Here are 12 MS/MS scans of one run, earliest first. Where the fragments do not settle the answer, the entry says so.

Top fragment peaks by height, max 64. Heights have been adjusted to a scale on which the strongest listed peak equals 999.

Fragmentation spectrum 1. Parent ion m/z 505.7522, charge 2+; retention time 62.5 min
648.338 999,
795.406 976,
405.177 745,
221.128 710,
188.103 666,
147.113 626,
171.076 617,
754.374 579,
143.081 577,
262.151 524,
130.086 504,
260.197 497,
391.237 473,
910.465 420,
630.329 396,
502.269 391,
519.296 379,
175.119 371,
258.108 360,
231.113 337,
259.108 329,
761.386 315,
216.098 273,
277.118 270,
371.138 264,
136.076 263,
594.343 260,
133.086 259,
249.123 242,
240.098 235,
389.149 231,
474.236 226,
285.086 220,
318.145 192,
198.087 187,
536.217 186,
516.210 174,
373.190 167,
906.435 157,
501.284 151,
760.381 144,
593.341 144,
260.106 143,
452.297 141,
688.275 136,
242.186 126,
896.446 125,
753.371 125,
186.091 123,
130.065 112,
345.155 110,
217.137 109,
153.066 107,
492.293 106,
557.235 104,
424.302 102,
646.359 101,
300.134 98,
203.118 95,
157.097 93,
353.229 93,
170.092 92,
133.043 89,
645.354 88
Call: no reliable match

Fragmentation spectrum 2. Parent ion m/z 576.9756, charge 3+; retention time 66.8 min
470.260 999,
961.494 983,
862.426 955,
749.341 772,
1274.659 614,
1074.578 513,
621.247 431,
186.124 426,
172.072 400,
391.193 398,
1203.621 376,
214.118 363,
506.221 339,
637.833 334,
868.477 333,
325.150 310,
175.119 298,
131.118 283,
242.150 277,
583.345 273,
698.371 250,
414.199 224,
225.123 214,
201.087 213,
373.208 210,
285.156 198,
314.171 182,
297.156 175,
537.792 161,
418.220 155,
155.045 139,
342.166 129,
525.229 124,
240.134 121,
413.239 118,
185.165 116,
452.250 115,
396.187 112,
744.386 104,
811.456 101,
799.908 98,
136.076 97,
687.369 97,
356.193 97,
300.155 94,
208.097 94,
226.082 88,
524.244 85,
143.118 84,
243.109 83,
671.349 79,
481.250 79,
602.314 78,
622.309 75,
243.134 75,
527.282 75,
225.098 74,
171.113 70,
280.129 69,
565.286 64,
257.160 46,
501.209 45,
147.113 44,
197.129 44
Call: IQNVAEIVVK(+14.02)DDSER (doubtful, 25%)
Fragment matches:
470.260 999 ?,
961.494 983 y8,
862.426 955 y7,
749.341 772 ?,
1274.659 614 y11,
1074.578 513 y9,
621.247 431 y5,
186.124 426 internal NV-CO,
172.072 400 ?,
391.193 398 y3,
1203.621 376 y10,
214.118 363 internal NV,
506.221 339 y4,
637.833 334 y11^2,
868.477 333 ?,
325.150 310 ?,
175.119 298 y1,
131.118 283 ?,
242.150 277 b2,
583.345 273 ?,
698.371 250 ?,
414.199 224 internal NVAE,
225.123 214 b2-NH3,
201.087 213 internal AE,
373.208 210 ?,
285.156 198 internal NVA,
314.171 182 internal AEI,
297.156 175 ?,
537.792 161 y9^2,
418.220 155 ?,
155.045 139 ?,
342.166 129 ?,
525.229 124 ?,
240.134 121 ?,
413.239 118 internal VAEI,
185.165 116 ?,
452.250 115 ?,
396.187 112 ?,
744.386 104 y13^2,
811.456 101 ?,
799.908 98 y14-NH3^2,
136.076 97 ?,
687.369 97 y12^2,
356.193 97 b3,
300.155 94 internal VAE,
208.097 94 ?,
226.082 88 ?,
524.244 85 ?,
143.118 84 internal VA-CO,
243.109 83 internal QN,
671.349 79 ?,
481.250 79 y8^2,
602.314 78 y10^2,
622.309 75 ?,
243.134 75 internal EI,
527.282 75 ?,
225.098 74 ?,
171.113 70 internal VA,
280.129 69 ?,
565.286 64 ?,
257.160 46 ?,
501.209 45 ?,
147.113 44 ?,
197.129 44 ?

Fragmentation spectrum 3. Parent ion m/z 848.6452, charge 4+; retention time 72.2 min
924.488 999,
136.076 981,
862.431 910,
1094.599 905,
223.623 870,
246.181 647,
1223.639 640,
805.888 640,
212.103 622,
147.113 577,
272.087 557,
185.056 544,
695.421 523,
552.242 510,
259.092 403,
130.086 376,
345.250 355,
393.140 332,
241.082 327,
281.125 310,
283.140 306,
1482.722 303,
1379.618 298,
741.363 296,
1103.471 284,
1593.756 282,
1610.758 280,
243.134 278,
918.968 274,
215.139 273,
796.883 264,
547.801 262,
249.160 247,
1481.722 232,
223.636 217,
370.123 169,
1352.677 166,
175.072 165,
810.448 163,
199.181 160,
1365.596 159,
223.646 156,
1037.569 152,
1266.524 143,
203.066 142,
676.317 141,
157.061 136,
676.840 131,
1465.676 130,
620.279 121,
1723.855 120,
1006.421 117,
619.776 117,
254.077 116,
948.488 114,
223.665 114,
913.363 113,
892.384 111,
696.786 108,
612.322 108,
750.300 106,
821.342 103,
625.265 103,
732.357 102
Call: DSSPNAAGKN(+0.98)GYNDYLIEEEEGINDHNVVVK (leaning, 70%); DSSPNAAGKNGYN(+0.98)DYLIEEEEGINDHNVVVK (doubtful, 10%); DSSPN(+0.98)AAGKNGYNDYLIEEEEGINDHNVVVK (doubtful, 10%)
Fragment matches (best match):
924.488 999 y8,
136.076 981 imm(Y),
862.431 910 y15^2,
1094.599 905 y10,
223.623 870 ?,
246.181 647 y2,
1223.639 640 y11,
805.888 640 y14^2,
212.103 622 internal PN,
147.113 577 y1,
272.087 557 b3-H2O,
185.056 544 b2-H2O,
695.421 523 y6,
552.242 510 ?,
259.092 403 internal EE,
130.086 376 y1-NH3,
345.250 355 y3,
393.140 332 internal YND,
241.082 327 internal EE-H2O,
281.125 310 ?,
283.140 306 internal PNA,
1482.722 303 y13+i,
1379.618 298 ?,
741.363 296 y13^2,
1103.471 284 ?,
1593.756 282 ?,
1610.758 280 y14,
243.134 278 internal IE,
918.968 274 y16^2,
215.139 273 internal IE-CO,
796.883 264 y14-H2O^2,
547.801 262 y10^2,
249.160 247 ?,
1481.722 232 y13,
223.636 217 ?,
370.123 169 ?,
1352.677 166 y12,
175.072 165 a2,
810.448 163 y7,
199.181 160 ?,
1365.596 159 ?,
223.646 156 ?,
1037.569 152 y9,
1266.524 143 ?,
203.066 142 b2,
676.317 141 ?,
157.061 136 ?,
676.840 131 y12^2,
1465.676 130 ?,
620.279 121 ?,
1723.855 120 y15,
1006.421 117 ?,
619.776 117 ?,
254.077 116 ?,
948.488 114 ?,
223.665 114 ?,
913.363 113 ?,
892.384 111 ?,
696.786 108 b14^2,
612.322 108 y11^2,
750.300 106 ?,
821.342 103 ?,
625.265 103 ?,
732.357 102 y13-H2O^2

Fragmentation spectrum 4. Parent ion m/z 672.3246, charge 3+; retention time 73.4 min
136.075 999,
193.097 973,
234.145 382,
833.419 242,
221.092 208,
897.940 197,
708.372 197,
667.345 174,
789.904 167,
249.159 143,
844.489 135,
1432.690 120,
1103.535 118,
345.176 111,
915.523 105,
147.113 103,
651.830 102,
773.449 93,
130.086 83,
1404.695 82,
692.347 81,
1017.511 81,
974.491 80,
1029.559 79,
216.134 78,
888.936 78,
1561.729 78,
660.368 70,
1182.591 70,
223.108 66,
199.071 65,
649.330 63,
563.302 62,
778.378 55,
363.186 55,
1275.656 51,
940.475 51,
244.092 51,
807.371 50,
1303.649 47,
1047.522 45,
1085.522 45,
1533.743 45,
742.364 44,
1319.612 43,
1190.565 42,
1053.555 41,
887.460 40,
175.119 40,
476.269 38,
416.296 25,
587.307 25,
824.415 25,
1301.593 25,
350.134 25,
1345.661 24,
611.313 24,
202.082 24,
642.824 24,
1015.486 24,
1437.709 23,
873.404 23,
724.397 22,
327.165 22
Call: no peptide assigned

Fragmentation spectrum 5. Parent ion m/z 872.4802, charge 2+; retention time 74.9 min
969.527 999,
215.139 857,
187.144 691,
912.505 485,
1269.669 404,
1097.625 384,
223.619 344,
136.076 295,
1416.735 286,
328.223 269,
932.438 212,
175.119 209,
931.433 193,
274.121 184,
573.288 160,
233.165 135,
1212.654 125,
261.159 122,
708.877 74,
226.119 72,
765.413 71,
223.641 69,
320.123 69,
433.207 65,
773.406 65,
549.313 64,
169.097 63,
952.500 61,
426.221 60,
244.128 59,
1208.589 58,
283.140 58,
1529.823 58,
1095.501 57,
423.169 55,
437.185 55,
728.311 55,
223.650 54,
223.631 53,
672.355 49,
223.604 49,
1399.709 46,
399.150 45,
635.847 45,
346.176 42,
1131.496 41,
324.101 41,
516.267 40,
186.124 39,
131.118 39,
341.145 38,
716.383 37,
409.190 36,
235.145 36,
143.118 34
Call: TLLFGDKPVTVFGH(+57.02)R (leaning, 75%)
Fragment matches:
969.527 999 y8,
215.139 857 b2,
187.144 691 a2,
912.505 485 ?,
1269.669 404 y11,
1097.625 384 y9,
223.619 344 ?,
136.076 295 ?,
1416.735 286 y12,
328.223 269 b3,
932.438 212 ?,
175.119 209 y1,
931.433 193 ?,
274.121 184 ?,
573.288 160 y4,
233.165 135 internal LF-CO,
1212.654 125 y10,
261.159 122 internal LF,
708.877 74 y12^2,
226.119 72 ?,
765.413 71 y13^2,
223.641 69 ?,
320.123 69 internal FGD,
433.207 65 internal LFGD,
773.406 65 y6,
549.313 64 y9^2,
169.097 63 ?,
952.500 61 y8-NH3,
426.221 60 y3,
244.128 59 internal DK,
1208.589 58 ?,
283.140 58 ?,
1529.823 58 y13,
1095.501 57 ?,
423.169 55 ?,
437.185 55 ?,
728.311 55 ?,
223.650 54 ?,
223.631 53 ?,
672.355 49 y5,
223.604 49 ?,
1399.709 46 y12-NH3,
399.150 45 ?,
635.847 45 ?,
346.176 42 ?,
1131.496 41 ?,
324.101 41 ?,
516.267 40 ?,
186.124 39 ?,
131.118 39 ?,
341.145 38 ?,
716.383 37 ?,
409.190 36 y3-NH3,
235.145 36 ?,
143.118 34 ?

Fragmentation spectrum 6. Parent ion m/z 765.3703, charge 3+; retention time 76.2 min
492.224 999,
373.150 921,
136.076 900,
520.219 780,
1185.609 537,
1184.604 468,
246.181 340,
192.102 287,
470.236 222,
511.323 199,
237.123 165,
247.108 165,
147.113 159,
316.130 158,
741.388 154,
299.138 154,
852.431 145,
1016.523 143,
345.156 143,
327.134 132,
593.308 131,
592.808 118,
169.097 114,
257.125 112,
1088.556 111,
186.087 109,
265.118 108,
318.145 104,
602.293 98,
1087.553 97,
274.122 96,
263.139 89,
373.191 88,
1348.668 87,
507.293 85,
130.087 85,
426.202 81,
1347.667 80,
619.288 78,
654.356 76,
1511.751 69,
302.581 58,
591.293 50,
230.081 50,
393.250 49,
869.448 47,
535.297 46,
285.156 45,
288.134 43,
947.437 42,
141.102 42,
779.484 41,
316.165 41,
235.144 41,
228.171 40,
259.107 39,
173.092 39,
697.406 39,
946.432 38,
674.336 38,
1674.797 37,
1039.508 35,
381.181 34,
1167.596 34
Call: YTAGQVYYYPAFQSAIHGEK selected as M+1 (confident, 99%)
Fragment matches:
492.224 999 ?,
373.150 921 ?,
136.076 900 imm(Y),
520.219 780 ?,
1185.609 537 y11+i,
1184.604 468 y11,
246.181 340 ?,
192.102 287 ?,
470.236 222 y4,
511.323 199 ?,
237.123 165 a2,
247.108 165 b2-H2O,
147.113 159 y1,
316.130 158 ?,
741.388 154 y7,
299.138 154 ?,
852.431 145 ?,
1016.523 143 y9,
345.156 143 ?,
327.134 132 ?,
593.308 131 y11^2+i,
592.808 118 y11^2,
169.097 114 ?,
257.125 112 internal AGQ,
1088.556 111 y10+i,
186.087 109 ?,
265.118 108 b2,
318.145 104 b3-H2O,
602.293 98 b6-H2O,
1087.553 97 y10,
274.122 96 ?,
263.139 89 ?,
373.191 88 ?,
1348.668 87 y12+i,
507.293 85 ?,
130.087 85 y1-NH3,
426.202 81 internal VYY,
1347.667 80 y12,
619.288 78 ?,
654.356 76 y6,
1511.751 69 ?,
302.581 58 ?,
591.293 50 ?,
230.081 50 ?,
393.250 49 ?,
869.448 47 y8,
535.297 46 ?,
285.156 45 internal GQV,
288.134 43 ?,
947.437 42 b8+i,
141.102 42 ?,
779.484 41 ?,
316.165 41 internal PAF,
235.144 41 ?,
228.171 40 ?,
259.107 39 ?,
173.092 39 ?,
697.406 39 ?,
946.432 38 b8,
674.336 38 y12^2,
1674.797 37 ?,
1039.508 35 ?,
381.181 34 ?,
1167.596 34 ?

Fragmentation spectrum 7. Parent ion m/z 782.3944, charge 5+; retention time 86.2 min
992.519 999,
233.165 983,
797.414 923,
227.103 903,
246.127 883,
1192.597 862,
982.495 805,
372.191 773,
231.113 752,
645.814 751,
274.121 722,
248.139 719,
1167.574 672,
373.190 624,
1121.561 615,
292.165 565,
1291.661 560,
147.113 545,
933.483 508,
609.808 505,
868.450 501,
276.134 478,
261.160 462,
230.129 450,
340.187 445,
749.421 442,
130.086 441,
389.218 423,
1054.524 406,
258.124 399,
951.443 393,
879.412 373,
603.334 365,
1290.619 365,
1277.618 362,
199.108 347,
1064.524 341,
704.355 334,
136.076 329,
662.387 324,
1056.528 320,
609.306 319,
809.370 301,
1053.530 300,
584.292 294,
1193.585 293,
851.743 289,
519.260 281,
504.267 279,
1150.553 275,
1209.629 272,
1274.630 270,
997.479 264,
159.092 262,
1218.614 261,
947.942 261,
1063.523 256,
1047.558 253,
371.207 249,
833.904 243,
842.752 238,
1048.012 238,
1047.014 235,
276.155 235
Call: no peptide assigned

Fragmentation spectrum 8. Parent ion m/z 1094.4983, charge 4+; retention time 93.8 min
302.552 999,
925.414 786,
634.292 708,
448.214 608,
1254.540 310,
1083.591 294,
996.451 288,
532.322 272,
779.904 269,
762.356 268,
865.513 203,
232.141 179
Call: EVIEAM(+15.99)ASNNDKPLIMALSNPTSQSEC(+57.02)TAEEAYQWSEGR selected as M+2 (doubtful, 30%); EVIEAMASNNDKPLIM(+15.99)ALSNPTSQSEC(+57.02)TAEEAYQWSEGR selected as M+2 (doubtful, 25%)
The fragments leave the site open.
Fragment matches (best match):
302.552 999 ?,
925.414 786 y7,
634.292 708 y5,
448.214 608 y4,
1254.540 310 y10,
1083.591 294 ?,
996.451 288 y8,
532.322 272 ?,
779.904 269 ?,
762.356 268 y6,
865.513 203 ?,
232.141 179 y2

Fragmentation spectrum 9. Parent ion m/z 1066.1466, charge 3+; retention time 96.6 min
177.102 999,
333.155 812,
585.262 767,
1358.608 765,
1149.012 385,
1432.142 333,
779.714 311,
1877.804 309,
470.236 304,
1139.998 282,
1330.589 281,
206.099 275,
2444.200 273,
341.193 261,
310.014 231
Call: GFQFGSGFAGTFLTGSEHNDEFYIDEHGK selected as M+2 (tentative, 55%)
Fragment matches:
177.102 999 a2,
333.155 812 b3,
585.262 767 y5,
1358.608 765 ?,
1149.012 385 ?,
1432.142 333 ?,
779.714 311 ?,
1877.804 309 y16,
470.236 304 y4,
1139.998 282 y20-NH3^2,
1330.589 281 ?,
206.099 275 ?,
2444.200 273 ?,
341.193 261 y3,
310.014 231 ?

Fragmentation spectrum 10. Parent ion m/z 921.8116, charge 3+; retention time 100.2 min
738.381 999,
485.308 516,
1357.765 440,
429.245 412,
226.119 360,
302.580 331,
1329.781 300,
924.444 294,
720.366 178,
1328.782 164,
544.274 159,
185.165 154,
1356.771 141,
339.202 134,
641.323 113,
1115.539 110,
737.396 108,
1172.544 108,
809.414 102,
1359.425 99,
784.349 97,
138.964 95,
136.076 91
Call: FAPDQSVEQLGVSGVLVLDAPPN(+0.98)GPAGK (fairly confident, 90%)
Fragment matches:
738.381 999 y8,
485.308 516 ?,
1357.765 440 ?,
429.245 412 y5,
226.119 360 internal GPA,
302.580 331 ?,
1329.781 300 ?,
924.444 294 y10,
720.366 178 ?,
1328.782 164 ?,
544.274 159 y6,
185.165 154 ?,
1356.771 141 ?,
339.202 134 ?,
641.323 113 y7,
1115.539 110 b10,
737.396 108 ?,
1172.544 108 b11,
809.414 102 y9,
1359.425 99 ?,
784.349 97 ?,
138.964 95 ?,
136.076 91 ?

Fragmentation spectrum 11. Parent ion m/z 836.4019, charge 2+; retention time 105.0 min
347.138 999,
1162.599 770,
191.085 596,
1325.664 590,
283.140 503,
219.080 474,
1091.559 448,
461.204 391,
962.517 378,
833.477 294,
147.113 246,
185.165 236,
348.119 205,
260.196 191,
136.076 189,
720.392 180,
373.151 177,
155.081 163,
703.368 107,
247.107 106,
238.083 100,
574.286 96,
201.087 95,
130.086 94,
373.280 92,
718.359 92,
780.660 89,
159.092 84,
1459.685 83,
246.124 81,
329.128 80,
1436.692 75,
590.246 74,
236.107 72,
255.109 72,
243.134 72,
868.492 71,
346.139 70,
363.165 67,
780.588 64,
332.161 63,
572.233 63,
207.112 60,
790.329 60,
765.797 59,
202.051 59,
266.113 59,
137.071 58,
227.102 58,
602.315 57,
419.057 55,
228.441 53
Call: M(+15.99)AQYAEELW(+31.99)ELLK (fairly confident, 90%)
Fragment matches:
347.138 999 b3,
1162.599 770 y9,
191.085 596 a2,
1325.664 590 y10,
283.140 503 b3-CH4SO,
219.080 474 b2,
1091.559 448 y8,
461.204 391 internal ELW(+31.99),
962.517 378 y7,
833.477 294 y6,
147.113 246 y1,
185.165 236 ?,
348.119 205 internal W(+31.99)E,
260.196 191 y2,
136.076 189 imm(Y),
720.392 180 y5,
373.151 177 ?,
155.081 163 b2-CH4SO,
703.368 107 y5-NH3,
247.107 106 ?,
238.083 100 ?,
574.286 96 internal LW(+31.99)EL,
201.087 95 internal AE,
130.086 94 y1-NH3,
373.280 92 y3,
718.359 92 y11-H2O^2,
780.660 89 ?,
159.092 84 imm(W),
1459.685 83 ?,
246.124 81 ?,
329.128 80 b3-H2O,
1436.692 75 y11-NH3,
590.246 74 internal EELW(+31.99),
236.107 72 ?,
255.109 72 ?,
243.134 72 internal EL,
868.492 71 ?,
346.139 70 ?,
363.165 67 internal AQY,
780.588 64 ?,
332.161 63 internal LW(+31.99),
572.233 63 ?,
207.112 60 ?,
790.329 60 ?,
765.797 59 ?,
202.051 59 ?,
266.113 59 ?,
137.071 58 ?,
227.102 58 ?,
602.315 57 ?,
419.057 55 ?,
228.441 53 ?

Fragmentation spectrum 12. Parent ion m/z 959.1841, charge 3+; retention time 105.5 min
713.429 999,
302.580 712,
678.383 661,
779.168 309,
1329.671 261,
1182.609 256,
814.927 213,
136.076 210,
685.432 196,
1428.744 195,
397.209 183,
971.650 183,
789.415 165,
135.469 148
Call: RGSIVSIPGEGEFVQAAALVSQPALYSK selected as M+1 (tentative, 60%)
Fragment matches:
713.429 999 b7,
302.580 712 ?,
678.383 661 y6,
779.168 309 ?,
1329.671 261 b13,
1182.609 256 b12,
814.927 213 ?,
136.076 210 imm(Y),
685.432 196 a7,
1428.744 195 b14,
397.209 183 y3,
971.650 183 ?,
789.415 165 y7-NH3,
135.469 148 ?

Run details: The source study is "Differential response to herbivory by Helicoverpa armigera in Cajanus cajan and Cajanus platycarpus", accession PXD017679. The sample is from Cajanus cajan. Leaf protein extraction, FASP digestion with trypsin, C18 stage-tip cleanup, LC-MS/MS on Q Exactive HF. The peptides come from proteins digested with trypsin. The spectra were recorded on Q Exactive HF.